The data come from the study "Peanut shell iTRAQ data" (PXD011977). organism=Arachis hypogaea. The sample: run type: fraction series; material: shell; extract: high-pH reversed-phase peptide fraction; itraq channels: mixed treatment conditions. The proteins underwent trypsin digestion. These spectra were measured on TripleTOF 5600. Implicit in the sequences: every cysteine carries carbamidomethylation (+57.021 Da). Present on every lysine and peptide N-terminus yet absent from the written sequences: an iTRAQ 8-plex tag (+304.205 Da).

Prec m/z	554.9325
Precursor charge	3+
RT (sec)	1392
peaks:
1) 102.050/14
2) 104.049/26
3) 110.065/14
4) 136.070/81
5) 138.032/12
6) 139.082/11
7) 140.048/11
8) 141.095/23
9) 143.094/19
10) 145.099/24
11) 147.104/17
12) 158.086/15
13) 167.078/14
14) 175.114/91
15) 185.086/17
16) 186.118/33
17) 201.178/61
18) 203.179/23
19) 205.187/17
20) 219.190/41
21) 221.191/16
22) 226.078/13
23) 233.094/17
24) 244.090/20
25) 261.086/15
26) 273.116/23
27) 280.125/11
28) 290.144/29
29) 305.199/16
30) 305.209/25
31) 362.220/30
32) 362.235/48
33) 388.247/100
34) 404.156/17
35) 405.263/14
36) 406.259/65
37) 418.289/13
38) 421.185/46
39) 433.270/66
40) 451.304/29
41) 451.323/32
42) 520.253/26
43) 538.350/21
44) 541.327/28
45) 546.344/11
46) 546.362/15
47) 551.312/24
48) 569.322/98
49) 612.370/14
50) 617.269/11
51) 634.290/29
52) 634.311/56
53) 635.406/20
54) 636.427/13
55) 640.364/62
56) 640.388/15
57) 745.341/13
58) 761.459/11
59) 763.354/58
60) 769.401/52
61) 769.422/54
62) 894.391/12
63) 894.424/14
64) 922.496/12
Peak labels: 290.144 y2 +DR; 421.185 y3 +M; 520.253 y4 +V; 634.290 y5 +N; 894.391 y7 +ME; 406.259 b1 +T; 569.322 b2 +Y; 640.364 b3 +A; 769.401 b4 +E; 273.116 y2-NH3; 404.156 y3-NH3; 617.269 y5-NH3; 551.312 b2-H2O; 541.327 a2; 612.370 a3; 305.209 intact tag
Call: TYAEMENVMDR - confident, 99%
Mass error: +3.6 ppm; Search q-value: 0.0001; Observed mass: 1661.776 Da